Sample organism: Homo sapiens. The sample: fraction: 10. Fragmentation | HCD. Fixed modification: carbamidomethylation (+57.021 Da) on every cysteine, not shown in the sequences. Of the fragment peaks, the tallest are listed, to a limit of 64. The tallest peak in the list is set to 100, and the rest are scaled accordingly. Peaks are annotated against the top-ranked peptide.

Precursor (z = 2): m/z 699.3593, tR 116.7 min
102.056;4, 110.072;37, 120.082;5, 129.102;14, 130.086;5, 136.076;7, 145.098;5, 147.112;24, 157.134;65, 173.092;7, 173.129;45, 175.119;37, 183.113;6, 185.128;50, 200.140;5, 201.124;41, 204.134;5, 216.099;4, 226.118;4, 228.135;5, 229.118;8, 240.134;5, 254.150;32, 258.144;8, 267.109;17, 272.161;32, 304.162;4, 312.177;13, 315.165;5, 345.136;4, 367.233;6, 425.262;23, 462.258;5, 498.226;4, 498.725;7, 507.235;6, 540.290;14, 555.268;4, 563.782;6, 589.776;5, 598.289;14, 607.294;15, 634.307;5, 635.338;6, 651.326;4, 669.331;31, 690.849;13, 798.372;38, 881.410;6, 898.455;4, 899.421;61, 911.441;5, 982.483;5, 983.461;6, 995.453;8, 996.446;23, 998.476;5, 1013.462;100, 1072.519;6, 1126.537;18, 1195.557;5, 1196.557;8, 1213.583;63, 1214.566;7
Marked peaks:
175.119	y1
312.177	y2
425.262	y3
540.290	y4
669.331	y5
798.372	y6
899.421	y7
1013.462	y8
507.235	y8++
563.782	y9++
1213.583	y10
607.294	y10++
185.128	b2
272.161	b3
651.326	y5-H2O
881.410	y7-H2O
995.453	y8-H2O
996.446	y8-NH3
498.226	y8-H2O++
498.725	y8-NH3++
555.268	y9-NH3++
1196.557	y10-NH3
598.289	y10-H2O++
254.150	b3-H2O
367.233	b4-H2O
157.134	a2
173.129	internal LS-CO
183.113	internal LS-H2O
200.140	internal LN-CO
201.124	internal LS
216.099	internal NT
228.135	internal LN
229.118	internal DI
315.165	internal SLN
102.056	Imm-E
110.072	Imm-H
Suggested sequence: ALSLNTEEDIHR - 0.99
Calculated monoisotopic mass: 1396.6947 Da; Matched intensity: 80%; Bonds covered: 10 of 11; Protein: Serpin B9 (SERPINB9, P50453); Position in protein: 57-68; Measured neutral mass: 1396.704 Da